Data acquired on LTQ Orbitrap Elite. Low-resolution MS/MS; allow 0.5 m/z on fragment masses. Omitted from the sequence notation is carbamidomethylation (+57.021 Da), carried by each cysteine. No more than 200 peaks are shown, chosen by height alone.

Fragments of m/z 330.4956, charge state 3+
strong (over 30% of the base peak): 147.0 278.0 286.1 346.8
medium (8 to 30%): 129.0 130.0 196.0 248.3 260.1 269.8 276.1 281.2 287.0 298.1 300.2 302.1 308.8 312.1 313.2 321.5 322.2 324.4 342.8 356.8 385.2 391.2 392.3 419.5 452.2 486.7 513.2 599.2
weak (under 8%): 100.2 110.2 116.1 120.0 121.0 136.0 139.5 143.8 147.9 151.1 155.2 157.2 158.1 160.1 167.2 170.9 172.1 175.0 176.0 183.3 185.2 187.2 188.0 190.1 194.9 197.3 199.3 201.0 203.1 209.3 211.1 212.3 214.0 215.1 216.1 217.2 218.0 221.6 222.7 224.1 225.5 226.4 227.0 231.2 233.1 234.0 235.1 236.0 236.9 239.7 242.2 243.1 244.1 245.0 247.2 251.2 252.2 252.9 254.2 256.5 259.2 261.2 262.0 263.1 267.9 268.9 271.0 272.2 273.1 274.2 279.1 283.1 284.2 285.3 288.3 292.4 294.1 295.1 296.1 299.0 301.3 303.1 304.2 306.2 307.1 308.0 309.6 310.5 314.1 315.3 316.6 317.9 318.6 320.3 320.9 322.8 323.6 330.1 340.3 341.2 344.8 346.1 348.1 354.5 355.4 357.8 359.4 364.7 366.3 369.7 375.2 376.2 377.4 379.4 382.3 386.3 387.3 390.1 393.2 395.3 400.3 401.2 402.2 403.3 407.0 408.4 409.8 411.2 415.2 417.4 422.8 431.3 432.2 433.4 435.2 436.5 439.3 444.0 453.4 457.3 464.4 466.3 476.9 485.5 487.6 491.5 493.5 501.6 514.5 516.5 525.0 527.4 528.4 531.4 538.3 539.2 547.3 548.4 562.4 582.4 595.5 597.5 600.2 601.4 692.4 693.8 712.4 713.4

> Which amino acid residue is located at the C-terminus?
Lysine, i.e. K.

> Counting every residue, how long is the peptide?
It has 8 residues.

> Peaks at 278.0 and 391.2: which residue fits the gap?
For a gap of 113.2, the match is leucine or isoleucine (L/I), with residue mass 113.1.

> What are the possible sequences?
{"CHPGFIMK": 0.99}

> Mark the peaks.
147.0,y1
278.0,y2
391.2,y3
196.0,y3++
538.3,y4
269.8,y4++
346.8,y6++
452.2,b4
599.2,b5
300.2,b5++
356.8,b6++
130.0,y1-NH3
260.1,y2-H2O
298.1,b2 or y5++
324.4,precursor-H2O+++
392.3,y3 iso1
539.2,y4 iso1
600.2,b5 iso1

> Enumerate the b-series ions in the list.
b4, b5 and b6.

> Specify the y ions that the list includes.
y1, y2, y3, y4 and y6.

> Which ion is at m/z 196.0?
The ion at m/z 196.0 is y3++, corresponding to the last 3 residues (IMK), charge 2+.